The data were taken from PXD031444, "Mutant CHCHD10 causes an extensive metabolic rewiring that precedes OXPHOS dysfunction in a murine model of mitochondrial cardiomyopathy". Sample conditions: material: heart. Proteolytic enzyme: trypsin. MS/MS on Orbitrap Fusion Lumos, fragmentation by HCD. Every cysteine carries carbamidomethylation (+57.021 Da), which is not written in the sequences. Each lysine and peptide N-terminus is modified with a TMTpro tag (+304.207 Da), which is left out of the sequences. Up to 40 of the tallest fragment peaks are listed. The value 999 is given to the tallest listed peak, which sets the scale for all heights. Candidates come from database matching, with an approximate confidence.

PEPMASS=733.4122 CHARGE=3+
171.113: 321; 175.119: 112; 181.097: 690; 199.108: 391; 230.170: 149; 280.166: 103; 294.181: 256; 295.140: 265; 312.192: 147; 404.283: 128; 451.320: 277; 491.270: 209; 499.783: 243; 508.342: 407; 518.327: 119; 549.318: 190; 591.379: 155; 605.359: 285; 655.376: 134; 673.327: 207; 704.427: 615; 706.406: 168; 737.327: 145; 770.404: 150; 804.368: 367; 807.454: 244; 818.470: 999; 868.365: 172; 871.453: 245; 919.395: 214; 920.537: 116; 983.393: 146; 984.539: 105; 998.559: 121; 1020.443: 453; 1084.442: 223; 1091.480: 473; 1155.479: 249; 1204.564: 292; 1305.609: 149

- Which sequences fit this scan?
  VNSVNPTVVLTDM[Oxidation]GK (0.90)

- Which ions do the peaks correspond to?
  - b1, 404.283
- y1, 451.320
- y2, 508.342
- b2, 518.327
- y3-CH4SO, 591.379
- b3, 605.359
- y3, 655.376
- b4, 704.427
- y4-CH4SO, 706.406
- y4, 770.404
- y5-CH4SO, 807.454
- b5, 818.470
- y5, 871.453
- y6-CH4SO, 920.537
- y6, 984.539
- b7-H2O, 998.559

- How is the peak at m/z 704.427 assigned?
  m/z: 704.427 | Ion: b4 | Description: the first 4 residues (VNSV), charge 1+